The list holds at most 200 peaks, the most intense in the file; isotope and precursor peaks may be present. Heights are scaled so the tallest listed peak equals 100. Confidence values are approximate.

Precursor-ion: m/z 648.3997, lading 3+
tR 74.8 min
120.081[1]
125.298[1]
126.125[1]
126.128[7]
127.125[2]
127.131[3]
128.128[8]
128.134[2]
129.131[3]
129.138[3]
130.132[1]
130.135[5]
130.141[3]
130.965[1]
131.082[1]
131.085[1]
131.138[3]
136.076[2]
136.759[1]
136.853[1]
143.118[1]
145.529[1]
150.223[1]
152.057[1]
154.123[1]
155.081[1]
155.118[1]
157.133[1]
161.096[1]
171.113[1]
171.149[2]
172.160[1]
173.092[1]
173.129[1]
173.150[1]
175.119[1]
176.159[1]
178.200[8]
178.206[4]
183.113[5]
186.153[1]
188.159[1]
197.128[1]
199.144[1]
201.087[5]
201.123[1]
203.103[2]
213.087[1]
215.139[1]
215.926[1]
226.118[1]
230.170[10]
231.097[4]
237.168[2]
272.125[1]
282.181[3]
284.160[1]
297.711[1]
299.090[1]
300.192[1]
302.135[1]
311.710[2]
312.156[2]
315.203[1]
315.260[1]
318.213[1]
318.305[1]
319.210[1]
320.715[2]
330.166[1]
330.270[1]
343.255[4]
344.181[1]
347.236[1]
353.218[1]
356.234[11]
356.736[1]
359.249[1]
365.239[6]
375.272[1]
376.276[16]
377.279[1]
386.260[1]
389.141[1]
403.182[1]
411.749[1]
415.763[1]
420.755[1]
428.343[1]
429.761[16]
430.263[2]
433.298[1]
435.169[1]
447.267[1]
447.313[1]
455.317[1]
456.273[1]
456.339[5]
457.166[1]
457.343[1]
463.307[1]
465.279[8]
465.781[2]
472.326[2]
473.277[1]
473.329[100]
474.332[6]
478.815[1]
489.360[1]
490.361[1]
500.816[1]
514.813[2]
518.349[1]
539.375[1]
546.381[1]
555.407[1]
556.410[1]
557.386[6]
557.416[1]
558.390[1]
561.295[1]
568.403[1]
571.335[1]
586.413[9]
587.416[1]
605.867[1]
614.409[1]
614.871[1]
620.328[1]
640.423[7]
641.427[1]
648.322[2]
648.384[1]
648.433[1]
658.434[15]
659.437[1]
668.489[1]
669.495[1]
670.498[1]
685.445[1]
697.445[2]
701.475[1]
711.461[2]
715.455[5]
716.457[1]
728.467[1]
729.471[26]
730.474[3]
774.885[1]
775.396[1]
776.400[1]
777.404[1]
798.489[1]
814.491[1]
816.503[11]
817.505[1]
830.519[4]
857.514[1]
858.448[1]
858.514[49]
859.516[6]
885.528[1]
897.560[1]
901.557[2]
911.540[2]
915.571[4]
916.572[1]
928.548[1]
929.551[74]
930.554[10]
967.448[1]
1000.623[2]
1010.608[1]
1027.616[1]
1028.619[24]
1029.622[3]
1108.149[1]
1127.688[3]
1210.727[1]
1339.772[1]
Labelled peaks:
- y1 +K[TMT6plex], 376.276
- y2 +P, 473.329
- y2^2+, 237.168
- y3 +I, 586.413
- y4 +E, 715.455
- y5 +T, 816.503
- y6 +V, 915.571
- b1 +[TMT6plex]-L, 343.255
- b2 +L, 456.339
- b3 +T, 557.386
- b4 +T, 658.434
- b5 +A, 729.471
- b6 +E, 858.514
- b7 +A, 929.551
- b8 +V, 1028.619
- b9 +V, 1127.688
- y1-NH3, 359.249
- y2-H2O, 455.317
- y3-H2O, 568.403
- y4-H2O, 697.445
- y5-H2O, 798.489
- y6-H2O, 897.560
- b3-H2O, 539.375
- b4-H2O, 640.423
- b5-H2O, 711.461
- b7-H2O, 911.540
- b8-H2O, 1010.608
- b10-H2O, 1210.727
- b11-H2O, 1339.772
- a1, 315.260
- a2, 428.343
- a5, 701.475
- a6, 830.519
- a7, 901.557
- a8, 1000.623
- int AV-CO, 143.118
- int TA-H2O, 155.081
- int AV, 171.113
- int VV-CO, 171.149
- int TA, 173.092
- int VT-CO, 173.129
- int VT-H2O, 183.113
- int LT-H2O, 197.128
- int VV, 199.144
- int AE, 201.087
- int VT, 201.123
- int TT, 203.103
- int TE-H2O, 213.087
- int LT, 215.139
- int TE, 231.097
- int AEA, 272.125
- int VVT-H2O, 282.181
- int VVT, 300.192
- int TAE, 302.135
- int VTE-H2O, 312.156
- int VTE, 330.166
- int TEI, 344.181
- int TTAE, 403.182
- cleaved tag, 230.170
- reporter ion, 126.125
- reporter ion, 126.128
- reporter ion, 127.125
- reporter ion, 127.131
- reporter ion, 128.128
- reporter ion, 128.134
- reporter ion, 129.131
- reporter ion, 129.138
- reporter ion, 130.132
- reporter ion, 130.135
- reporter ion, 130.141
- reporter ion, 131.138
- y1 M+1, 377.279
- b2 M+1, 457.343
- y2 M+1, 474.332
- b3 M+1, 558.390
- y3 M+1, 587.416
- b4-H2O M+1, 641.427
- b4 M+1, 659.437
- y4 M+1, 716.457
- b5 M+1, 730.474
- y5 M+1, 817.505
- b6 M+1, 859.516
- y6 M+1, 916.572
- b7 M+1, 930.554
- b8 M+1, 1029.622
Interpretation: [TMT6plex]-LLTTAEAVVTEIPK[TMT6plex] - confident
Formula: C83[13C]8H157N17[15N]2O26
Calculated mass: 1942.1756 Da
Bonds covered: 13 of 13
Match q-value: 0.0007
From protein: 60 kDa heat shock protein, mitochondrial (Hspd1, P63038)
Residues: 538-551
Precursor neutral mass: 1942.177 Da
Specificity: one end was not made by the enzyme
Order not fixed by the main ion series: none

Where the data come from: The sample was obtained from Mus musculus. Enzymatic digestion was performed using trypsin. Instrument and fragmentation method: Orbitrap Fusion Lumos, HCD.